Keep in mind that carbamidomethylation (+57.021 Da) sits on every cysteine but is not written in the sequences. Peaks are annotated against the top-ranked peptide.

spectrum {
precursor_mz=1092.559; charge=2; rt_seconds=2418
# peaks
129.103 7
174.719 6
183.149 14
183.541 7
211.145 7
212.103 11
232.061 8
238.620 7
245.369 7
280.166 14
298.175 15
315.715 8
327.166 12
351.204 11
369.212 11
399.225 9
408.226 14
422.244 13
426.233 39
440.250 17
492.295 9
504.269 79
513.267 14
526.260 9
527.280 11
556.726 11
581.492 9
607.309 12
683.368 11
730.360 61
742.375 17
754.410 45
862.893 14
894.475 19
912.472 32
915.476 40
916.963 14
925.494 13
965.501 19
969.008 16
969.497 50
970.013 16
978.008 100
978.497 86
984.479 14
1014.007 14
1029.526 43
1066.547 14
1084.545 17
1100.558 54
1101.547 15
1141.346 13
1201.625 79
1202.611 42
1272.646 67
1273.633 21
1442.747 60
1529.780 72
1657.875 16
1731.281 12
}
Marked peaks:
* 504.269 = y5
* 730.360 = y7 +PE
* 915.476 = y9 +GK
* 1029.526 = y10 +N
* 1100.558 = y11 +A
* 1272.646 = y13 +AT
* 1442.747 = y15 +GL
* 1529.780 = y16 +S
* 978.008 = y20++
* 327.166 = b4
* 440.250 = b5 +L
* 527.280 = b6 +S
* 742.375 = b8 +QS
* 912.472 = b10 +GL
* 969.008 = y20-H2O++
* 969.497 = y20-NH3++
* 212.103 = b3-H2O
* 422.244 = b5-H2O
* 894.475 = b10-H2O
* 965.501 = b11-H2O
* 1066.547 = b12-H2O
* 183.149 = internal PL-CO
* 211.145 = internal PL
* 280.166 = internal PLS-H2O
* 298.175 = internal PLS
* 369.212 = internal SAPL
* 399.225 = internal PTSI
* 426.233 = internal PLSQ
* 513.267 = internal PLSQS
ID: ASAPLSQSGLATANGKPEPTSIS 0.99
PTMs: none | Monoisotopic mass: 2183.1070 Da | Matched intensity: 62% | Bonds covered: 12 of 22 | Protein: KAT8 regulatory NSL complex subunit 2 (KANSL2, Q9H9L4) | Protein positions: 470-492 | Organism: Homo sapiens | Neutral mass: 2183.103 Da | Order not shown by the fragments: A1-A3, G9-L10, A11-T12, G15-K16, P17-E18, P19-S23

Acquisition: Sample source (organism): Homo sapiens. The peptide ions were fragmented by HCD.